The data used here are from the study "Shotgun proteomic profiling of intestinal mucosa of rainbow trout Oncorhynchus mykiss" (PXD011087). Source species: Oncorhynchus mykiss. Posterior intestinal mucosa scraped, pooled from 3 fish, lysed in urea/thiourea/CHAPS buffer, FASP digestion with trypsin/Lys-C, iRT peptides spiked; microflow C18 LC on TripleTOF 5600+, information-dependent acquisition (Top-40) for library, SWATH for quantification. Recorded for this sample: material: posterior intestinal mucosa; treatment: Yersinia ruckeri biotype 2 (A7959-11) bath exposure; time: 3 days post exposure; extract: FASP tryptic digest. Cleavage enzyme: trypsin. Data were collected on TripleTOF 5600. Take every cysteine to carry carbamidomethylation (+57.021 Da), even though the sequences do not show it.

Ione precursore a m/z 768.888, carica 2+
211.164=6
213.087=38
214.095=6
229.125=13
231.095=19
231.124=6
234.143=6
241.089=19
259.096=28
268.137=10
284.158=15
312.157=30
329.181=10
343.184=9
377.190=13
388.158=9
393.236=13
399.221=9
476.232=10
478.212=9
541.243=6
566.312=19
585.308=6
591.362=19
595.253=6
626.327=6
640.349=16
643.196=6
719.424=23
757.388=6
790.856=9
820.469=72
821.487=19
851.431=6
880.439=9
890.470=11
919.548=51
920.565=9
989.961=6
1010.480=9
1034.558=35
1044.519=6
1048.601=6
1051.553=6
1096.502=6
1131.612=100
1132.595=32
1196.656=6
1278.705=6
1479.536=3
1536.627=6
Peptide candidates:
- EEFPDVTQVVFAR, 99%
Mods: none | Calculated monoisotopic mass: 1535.7620 Da | Explained intensity: 56% | Backbone bonds with an ion: 7 of 12 | Precursor neutral mass: 1535.761 Da | Order taken from the database: V9-R13
Fragment ions:
211.164=6 <none>
213.087=38 <internal PD>
214.095=6 <none>
229.125=13 <none>
231.095=19 <a2>
231.124=6 <none>
234.143=6 <none>
241.089=19 <none>
259.096=28 <b2>
268.137=10 <none>
284.158=15 <none>
312.157=30 <internal PDV>
329.181=10 <internal VTQ>
343.184=9 <none>
377.190=13 <none>
388.158=9 <none>
393.236=13 <none>
399.221=9 <none>
476.232=10 <none>
478.212=9 <none>
541.243=6 <none>
566.312=19 <y10++>
585.308=6 <none>
591.362=19 <y5>
595.253=6 <none>
626.327=6 <none>
640.349=16 <none>
643.196=6 <none>
719.424=23 <y6>
757.388=6 <none>
790.856=9 <none>
820.469=72 <y7>
821.487=19 <none>
851.431=6 <none>
880.439=9 <none>
890.470=11 <none>
919.548=51 <y8>
920.565=9 <none>
989.961=6 <none>
1010.480=9 <none>
1034.558=35 <y9>
1044.519=6 <none>
1048.601=6 <none>
1051.553=6 <none>
1096.502=6 <none>
1131.612=100 <y10>
1132.595=32 <none>
1196.656=6 <none>
1278.705=6 <y11>
1479.536=3 <none>
1536.627=6 <none>